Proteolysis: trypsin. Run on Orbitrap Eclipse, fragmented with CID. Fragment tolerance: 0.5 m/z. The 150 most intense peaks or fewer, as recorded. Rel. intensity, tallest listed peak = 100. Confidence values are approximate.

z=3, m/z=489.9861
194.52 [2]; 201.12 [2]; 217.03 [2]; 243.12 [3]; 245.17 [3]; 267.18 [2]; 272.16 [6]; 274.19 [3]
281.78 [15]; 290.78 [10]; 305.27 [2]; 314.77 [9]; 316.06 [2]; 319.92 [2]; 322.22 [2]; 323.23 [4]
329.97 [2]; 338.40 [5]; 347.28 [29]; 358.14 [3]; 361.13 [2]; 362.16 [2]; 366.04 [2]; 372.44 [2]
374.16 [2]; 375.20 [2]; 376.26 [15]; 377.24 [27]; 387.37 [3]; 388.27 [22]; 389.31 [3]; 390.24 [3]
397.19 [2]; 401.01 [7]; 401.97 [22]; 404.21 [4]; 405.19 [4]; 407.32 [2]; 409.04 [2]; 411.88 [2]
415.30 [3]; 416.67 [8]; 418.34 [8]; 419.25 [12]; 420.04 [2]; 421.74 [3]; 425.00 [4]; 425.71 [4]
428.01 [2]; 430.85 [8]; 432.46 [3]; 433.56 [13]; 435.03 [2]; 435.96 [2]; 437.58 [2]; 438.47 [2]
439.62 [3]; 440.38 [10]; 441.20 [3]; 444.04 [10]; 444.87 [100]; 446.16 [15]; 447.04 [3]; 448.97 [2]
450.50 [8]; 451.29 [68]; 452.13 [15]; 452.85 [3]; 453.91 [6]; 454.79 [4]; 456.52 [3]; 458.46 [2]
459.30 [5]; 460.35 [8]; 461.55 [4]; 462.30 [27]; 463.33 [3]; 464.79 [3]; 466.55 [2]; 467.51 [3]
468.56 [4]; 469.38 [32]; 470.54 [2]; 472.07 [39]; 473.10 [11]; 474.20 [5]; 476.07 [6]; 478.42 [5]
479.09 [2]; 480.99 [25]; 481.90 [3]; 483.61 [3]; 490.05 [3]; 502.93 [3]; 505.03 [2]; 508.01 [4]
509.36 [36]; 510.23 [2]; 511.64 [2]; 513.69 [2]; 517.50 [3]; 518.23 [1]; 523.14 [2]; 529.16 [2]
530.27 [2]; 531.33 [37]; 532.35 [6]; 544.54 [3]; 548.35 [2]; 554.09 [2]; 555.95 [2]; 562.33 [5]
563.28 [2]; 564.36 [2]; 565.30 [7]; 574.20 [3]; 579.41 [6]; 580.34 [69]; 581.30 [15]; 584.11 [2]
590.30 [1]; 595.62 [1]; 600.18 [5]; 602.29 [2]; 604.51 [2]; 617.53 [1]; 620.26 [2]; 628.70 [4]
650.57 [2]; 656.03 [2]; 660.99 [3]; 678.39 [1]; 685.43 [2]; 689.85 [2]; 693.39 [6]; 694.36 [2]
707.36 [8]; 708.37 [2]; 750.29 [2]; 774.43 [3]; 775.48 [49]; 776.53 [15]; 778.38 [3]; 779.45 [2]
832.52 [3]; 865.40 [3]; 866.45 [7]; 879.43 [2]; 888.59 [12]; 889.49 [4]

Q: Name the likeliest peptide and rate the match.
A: (+304.21)-LIPFLEK(+304.21) (very high, 98%)

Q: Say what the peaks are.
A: 444.87 = b5++, 580.34 = y2, 451.29 = y1, 775.48 = b4, 531.33 = b2, 509.36 = b6++, 469.38 = y5++, 347.28 = y3++, 388.27 = b4++, 452.13 = y1 isotope, 581.30 = y2 isotope, 776.53 = b4 isotope, 888.59 = b5, 290.78 = y2++, 314.77 = b3++, 418.34 = b1, 693.39 = y3, 532.35 = b2 isotope, 562.33 = y2-H2O, 889.49 = b5 isotope, 563.28 = y2-H2O isotope, 694.36 = y3 isotope

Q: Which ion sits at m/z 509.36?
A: The ion observed at m/z 509.36 is b6++. It represents the first 6 residues (LIPFLE), charge 2+.